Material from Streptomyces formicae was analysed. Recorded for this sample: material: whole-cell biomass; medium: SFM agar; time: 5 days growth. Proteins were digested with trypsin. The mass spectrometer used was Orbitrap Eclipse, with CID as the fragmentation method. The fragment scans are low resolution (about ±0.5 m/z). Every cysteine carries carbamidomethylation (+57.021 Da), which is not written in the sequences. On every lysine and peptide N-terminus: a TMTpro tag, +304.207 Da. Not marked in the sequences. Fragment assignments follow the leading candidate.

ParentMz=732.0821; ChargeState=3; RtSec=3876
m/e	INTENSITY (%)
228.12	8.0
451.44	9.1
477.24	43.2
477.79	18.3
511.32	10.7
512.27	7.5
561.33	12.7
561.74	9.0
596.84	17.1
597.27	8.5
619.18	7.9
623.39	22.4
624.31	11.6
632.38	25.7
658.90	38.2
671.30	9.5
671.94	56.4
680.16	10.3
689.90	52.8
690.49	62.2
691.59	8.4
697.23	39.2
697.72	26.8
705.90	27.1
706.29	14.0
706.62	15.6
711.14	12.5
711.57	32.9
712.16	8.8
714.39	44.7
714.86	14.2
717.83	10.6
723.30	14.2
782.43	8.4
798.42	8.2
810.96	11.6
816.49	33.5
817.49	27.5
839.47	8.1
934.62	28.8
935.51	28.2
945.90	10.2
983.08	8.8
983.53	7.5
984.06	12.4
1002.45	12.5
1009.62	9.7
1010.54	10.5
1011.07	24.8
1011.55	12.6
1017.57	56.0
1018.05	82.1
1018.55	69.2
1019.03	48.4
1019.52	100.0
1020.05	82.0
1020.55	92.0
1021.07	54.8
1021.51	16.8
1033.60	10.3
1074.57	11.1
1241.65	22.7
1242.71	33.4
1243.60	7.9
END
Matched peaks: y6 at 632.38; y8 +AL at 816.49; y10 +AD at 1002.45; y13 +PAA at 1241.65; b3 2+ +SKE at 477.24; b5 2+ +PA at 561.33; b6 2+ +A at 596.84; b8 2+ +AD at 689.90; b10 2+ +AL at 782.43; b11 2+ +G at 810.96; b12 2+ +G at 839.47; b14 2+ +LT at 945.90; b15 2+ +E at 1010.54; b4-NH3 at 1033.60
Match: SKEPAAADALGGLTER
Estimated confidence: 0.99
Lower-ranked matches: none
PTMs: only the fixed ones
Elemental formula: C82[13C]14H162N22[15N]4O31
Protein: DNA-binding response regulator, LuxR family (KY5_0863c, A0A291Q2A8)
Observed mass: 2193.224 Da
Residues whose order the peaks leave open: S1-E3, P4-A5, A7-D8, A9-L10, L13-T14